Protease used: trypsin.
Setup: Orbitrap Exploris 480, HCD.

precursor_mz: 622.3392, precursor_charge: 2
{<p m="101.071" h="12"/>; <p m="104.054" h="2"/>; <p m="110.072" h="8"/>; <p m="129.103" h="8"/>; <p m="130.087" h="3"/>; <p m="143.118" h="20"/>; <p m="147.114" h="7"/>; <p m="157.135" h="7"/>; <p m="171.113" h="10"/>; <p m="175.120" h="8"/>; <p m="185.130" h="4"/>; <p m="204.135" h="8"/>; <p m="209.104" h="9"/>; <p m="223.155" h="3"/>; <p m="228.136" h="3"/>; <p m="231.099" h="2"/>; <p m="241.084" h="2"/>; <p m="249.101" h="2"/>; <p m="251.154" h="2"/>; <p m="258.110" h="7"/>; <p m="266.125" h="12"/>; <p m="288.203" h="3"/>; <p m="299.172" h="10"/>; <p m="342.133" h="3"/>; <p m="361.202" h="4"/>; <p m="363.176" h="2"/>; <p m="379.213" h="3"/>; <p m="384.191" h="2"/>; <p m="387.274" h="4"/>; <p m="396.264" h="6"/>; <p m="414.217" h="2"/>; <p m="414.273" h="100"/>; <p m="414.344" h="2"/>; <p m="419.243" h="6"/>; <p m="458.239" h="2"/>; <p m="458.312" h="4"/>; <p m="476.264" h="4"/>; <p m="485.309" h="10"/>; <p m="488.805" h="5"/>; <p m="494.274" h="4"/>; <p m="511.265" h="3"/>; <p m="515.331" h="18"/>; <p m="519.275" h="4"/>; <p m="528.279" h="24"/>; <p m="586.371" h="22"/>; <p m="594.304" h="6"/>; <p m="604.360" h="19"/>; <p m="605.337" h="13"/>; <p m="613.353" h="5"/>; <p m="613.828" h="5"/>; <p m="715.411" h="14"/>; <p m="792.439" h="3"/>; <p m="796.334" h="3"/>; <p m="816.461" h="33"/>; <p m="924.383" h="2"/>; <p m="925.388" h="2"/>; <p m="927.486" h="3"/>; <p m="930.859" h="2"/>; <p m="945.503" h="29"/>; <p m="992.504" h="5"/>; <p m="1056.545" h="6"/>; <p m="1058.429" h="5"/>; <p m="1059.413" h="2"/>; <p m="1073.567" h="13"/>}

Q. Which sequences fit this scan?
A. AVQETEAGAVIR 99%

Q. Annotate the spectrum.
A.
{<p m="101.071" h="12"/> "Q immonium"; <p m="104.054" h="2"/> "n/a"; <p m="110.072" h="8"/> "n/a"; <p m="129.103" h="8"/> "n/a"; <p m="130.087" h="3"/> "n/a"; <p m="143.118" h="20"/> "a2"; <p m="147.114" h="7"/> "n/a"; <p m="157.135" h="7"/> "n/a"; <p m="171.113" h="10"/> "b2"; <p m="175.120" h="8"/> "y1"; <p m="185.130" h="4"/> "n/a"; <p m="204.135" h="8"/> "n/a"; <p m="209.104" h="9"/> "n/a"; <p m="223.155" h="3"/> "n/a"; <p m="228.136" h="3"/> "int(VQ)"; <p m="231.099" h="2"/> "int(ET)"; <p m="241.084" h="2"/> "n/a"; <p m="249.101" h="2"/> "n/a"; <p m="251.154" h="2"/> "n/a"; <p m="258.110" h="7"/> "int(QE)"; <p m="266.125" h="12"/> "n/a"; <p m="288.203" h="3"/> "y2"; <p m="299.172" h="10"/> "b3"; <p m="342.133" h="3"/> "n/a"; <p m="361.202" h="4"/> "n/a"; <p m="363.176" h="2"/> "n/a"; <p m="379.213" h="3"/> "n/a"; <p m="384.191" h="2"/> "n/a"; <p m="387.274" h="4"/> "y3"; <p m="396.264" h="6"/> "n/a"; <p m="414.217" h="2"/> "n/a"; <p m="414.273" h="100"/> "n/a"; <p m="414.344" h="2"/> "n/a"; <p m="419.243" h="6"/> "n/a"; <p m="458.239" h="2"/> "n/a"; <p m="458.312" h="4"/> "y4"; <p m="476.264" h="4"/> "n/a"; <p m="485.309" h="10"/> "n/a"; <p m="488.805" h="5"/> "n/a"; <p m="494.274" h="4"/> "n/a"; <p m="511.265" h="3"/> "n/a"; <p m="515.331" h="18"/> "y5"; <p m="519.275" h="4"/> "n/a"; <p m="528.279" h="24"/> "y10-H2O++"; <p m="586.371" h="22"/> "y6"; <p m="594.304" h="6"/> "n/a"; <p m="604.360" h="19"/> "n/a"; <p m="605.337" h="13"/> "n/a"; <p m="613.353" h="5"/> "n/a"; <p m="613.828" h="5"/> "precursor-NH3++"; <p m="715.411" h="14"/> "y7"; <p m="792.439" h="3"/> "n/a"; <p m="796.334" h="3"/> "n/a"; <p m="816.461" h="33"/> "y8"; <p m="924.383" h="2"/> "n/a"; <p m="925.388" h="2"/> "n/a"; <p m="927.486" h="3"/> "y9-H2O"; <p m="930.859" h="2"/> "n/a"; <p m="945.503" h="29"/> "y9"; <p m="992.504" h="5"/> "n/a"; <p m="1056.545" h="6"/> "y10-NH3"; <p m="1058.429" h="5"/> "n/a"; <p m="1059.413" h="2"/> "n/a"; <p m="1073.567" h="13"/> "y10"}